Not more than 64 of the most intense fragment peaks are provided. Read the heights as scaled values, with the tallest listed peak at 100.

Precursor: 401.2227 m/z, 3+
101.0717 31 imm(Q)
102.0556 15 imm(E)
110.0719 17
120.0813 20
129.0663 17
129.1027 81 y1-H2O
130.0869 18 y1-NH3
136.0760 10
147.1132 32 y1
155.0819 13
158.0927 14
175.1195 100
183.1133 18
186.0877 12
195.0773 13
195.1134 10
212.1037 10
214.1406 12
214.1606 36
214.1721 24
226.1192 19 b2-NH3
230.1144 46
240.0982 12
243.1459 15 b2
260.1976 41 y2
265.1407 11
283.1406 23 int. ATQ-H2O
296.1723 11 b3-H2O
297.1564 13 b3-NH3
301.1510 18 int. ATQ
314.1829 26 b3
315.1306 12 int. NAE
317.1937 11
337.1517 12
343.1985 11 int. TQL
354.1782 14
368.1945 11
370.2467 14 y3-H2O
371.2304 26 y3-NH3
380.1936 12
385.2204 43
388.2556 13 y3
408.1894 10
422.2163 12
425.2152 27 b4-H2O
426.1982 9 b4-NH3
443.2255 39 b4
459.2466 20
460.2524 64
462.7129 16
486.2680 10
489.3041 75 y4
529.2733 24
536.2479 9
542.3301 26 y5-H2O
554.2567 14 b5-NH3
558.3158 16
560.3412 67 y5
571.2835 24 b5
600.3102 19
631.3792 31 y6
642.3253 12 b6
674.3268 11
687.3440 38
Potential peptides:
- KNAEQAATQLK (prob. 0.99)
Mods: none
Calculated mass: 1200.6463 Da
Error: +0.0 ppm
Share of listed intensity explained: 50%
Protein's organism: Homo sapiens
Neutral mass: 1200.646 Da

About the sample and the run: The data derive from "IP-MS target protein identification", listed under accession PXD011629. Sample details: material: SDS-PAGE gel band of immunoprecipitate; treatment: immunoprecipitation with monoclonal antibody; extract: antibody pull-down, in-gel digest. The peptides result from digestion with trypsin. MS2 fragmentation method: HCD.